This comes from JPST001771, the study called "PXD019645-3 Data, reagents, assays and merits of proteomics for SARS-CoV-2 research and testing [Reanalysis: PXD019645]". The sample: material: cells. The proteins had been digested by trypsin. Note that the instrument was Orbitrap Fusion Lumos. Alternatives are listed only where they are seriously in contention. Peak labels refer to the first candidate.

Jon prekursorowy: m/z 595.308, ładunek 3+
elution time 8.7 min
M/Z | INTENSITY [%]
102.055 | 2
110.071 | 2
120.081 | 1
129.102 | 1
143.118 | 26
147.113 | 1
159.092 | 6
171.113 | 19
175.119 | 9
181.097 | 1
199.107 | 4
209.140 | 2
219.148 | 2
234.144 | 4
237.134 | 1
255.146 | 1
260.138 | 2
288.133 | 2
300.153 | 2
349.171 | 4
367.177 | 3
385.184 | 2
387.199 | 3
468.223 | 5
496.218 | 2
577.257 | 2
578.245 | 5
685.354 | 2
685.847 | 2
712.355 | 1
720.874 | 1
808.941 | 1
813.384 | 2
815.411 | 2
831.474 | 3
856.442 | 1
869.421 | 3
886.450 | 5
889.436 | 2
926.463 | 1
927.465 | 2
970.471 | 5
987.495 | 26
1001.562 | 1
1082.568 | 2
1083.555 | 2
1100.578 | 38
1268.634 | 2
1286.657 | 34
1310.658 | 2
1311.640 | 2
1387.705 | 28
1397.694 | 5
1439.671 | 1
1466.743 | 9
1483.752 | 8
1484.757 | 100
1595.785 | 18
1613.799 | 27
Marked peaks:
ion	m/z
y1	175.12
y3	387.20
y7	815.41
y8	886.45
y9	987.50
y10	1100.58
y11	1286.66
y12	1387.71
y13	1484.76
y14	1613.80
b2	171.11
b3	300.15
y8-NH3	869.42
y9-NH3	970.47
y10-H2O	1082.57
y10-NH3	1083.56
y12-H2O 2+	685.35
y12-NH3 2+	685.85
y13-H2O	1466.74
y14-H2O	1595.79
a2	143.12
int. PT-H2O	181.10
int. PT	199.11
int. TW-CO	260.14
int. TW	288.13
int. PTW-H2O	367.18
int. PTW	385.18
imm. E	102.06
imm. W	159.09
Top candidate: AVEPTWLTASNARPDR, 0.99
Theoretical neutral mass: 1782.9013 Da; Intensity explained: 85%; Backbone bonds with an ion: 10 of 15; Neutral mass: 1782.902 Da; Order not shown by the fragments: A1-V2, S10-R13, P14-D15